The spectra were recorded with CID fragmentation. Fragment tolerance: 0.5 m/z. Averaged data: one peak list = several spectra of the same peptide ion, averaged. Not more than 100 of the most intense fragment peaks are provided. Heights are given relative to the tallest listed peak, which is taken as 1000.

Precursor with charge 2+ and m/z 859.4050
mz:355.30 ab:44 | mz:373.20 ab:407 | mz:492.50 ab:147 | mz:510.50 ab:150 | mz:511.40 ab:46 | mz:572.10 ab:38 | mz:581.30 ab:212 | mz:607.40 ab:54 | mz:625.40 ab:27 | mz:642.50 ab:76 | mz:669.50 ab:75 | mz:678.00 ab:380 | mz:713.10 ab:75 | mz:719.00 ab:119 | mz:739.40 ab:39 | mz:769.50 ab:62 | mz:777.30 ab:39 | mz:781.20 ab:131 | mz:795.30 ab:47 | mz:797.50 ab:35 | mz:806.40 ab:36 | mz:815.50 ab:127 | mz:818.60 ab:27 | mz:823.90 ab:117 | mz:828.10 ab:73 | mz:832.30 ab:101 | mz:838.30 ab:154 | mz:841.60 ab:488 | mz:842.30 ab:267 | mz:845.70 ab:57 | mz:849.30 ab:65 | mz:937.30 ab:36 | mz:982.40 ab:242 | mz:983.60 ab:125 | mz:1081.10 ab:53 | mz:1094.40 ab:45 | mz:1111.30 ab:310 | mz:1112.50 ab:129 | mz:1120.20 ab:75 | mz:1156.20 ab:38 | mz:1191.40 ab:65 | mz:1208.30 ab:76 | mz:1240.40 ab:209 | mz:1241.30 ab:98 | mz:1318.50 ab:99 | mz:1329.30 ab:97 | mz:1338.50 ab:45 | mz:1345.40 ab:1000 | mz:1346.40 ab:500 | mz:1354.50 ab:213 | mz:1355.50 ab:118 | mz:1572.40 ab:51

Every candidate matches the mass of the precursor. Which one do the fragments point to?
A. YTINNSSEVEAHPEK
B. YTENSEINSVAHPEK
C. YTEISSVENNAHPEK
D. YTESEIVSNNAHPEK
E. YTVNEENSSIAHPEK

E. Looking at matched b and y ions, we get 7 for A, 5 for B, 5 for C, 5 for D and 13 for E.

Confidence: confident
Marked peaks: 373.20: y3, 581.30: y5, 607.40: b5, 678.00: y12^2+, 781.20: y7, 832.30: b7-H2O, 937.30: b8, 982.40: y9, 983.60: y9 iso1, 1094.40: y10-NH3, 1111.30: y10, 1112.50: y10 iso1, 1191.40: b11-NH3, 1208.30: b11, 1240.40: y11, 1241.30: y11 iso1, 1345.40: b12, 1346.40: b12 iso1, 1354.50: y12, 1355.50: y12 iso1